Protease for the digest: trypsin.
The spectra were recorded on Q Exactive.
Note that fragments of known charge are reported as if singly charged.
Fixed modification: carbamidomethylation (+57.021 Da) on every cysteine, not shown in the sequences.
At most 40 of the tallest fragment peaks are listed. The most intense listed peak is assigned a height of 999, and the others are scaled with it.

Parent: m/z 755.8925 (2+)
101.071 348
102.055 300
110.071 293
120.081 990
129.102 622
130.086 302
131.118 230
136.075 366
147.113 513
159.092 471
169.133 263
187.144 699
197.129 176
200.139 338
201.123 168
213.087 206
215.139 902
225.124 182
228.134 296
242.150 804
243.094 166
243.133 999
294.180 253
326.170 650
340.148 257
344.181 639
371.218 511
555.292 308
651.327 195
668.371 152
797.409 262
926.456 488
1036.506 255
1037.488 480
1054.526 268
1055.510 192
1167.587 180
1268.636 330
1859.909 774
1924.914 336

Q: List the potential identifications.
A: LETIQEELNFFK
Probability: 0.99
Lower-ranked matches: none close

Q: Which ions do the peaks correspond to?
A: y1 at 147.113; y2 at 294.180; y4 at 555.292; y5 at 668.371; y6 at 797.409; y7 at 926.456; y8 at 1054.526; y9 at 1167.587; y10 at 1268.636; b2 at 243.133; b3 at 344.181; y1-H2O at 129.102; y1-NH3 at 130.086; y8-H2O at 1036.506; y8-NH3 at 1037.488; b2-H2O at 225.124; b3-H2O at 326.170; a2 at 215.139; internal-LN-CO at 200.139; internal-LN at 228.134; internal-IQ at 242.150; immonium Q at 101.071; immonium E at 102.055; immonium F at 120.081

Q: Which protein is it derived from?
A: Keratin, type II cytoskeletal 8 (si:dkey-222n6.2, A0A8M1RNJ0), residues 186 to 197.

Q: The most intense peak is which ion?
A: m/z 243.133 is assigned as b2, that is, the first 2 residues (LE), charge 1+.

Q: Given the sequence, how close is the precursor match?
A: By calculation the m/z is 755.8930, which means an error of -0.7 ppm.

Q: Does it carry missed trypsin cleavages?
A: Missed cleavages: none.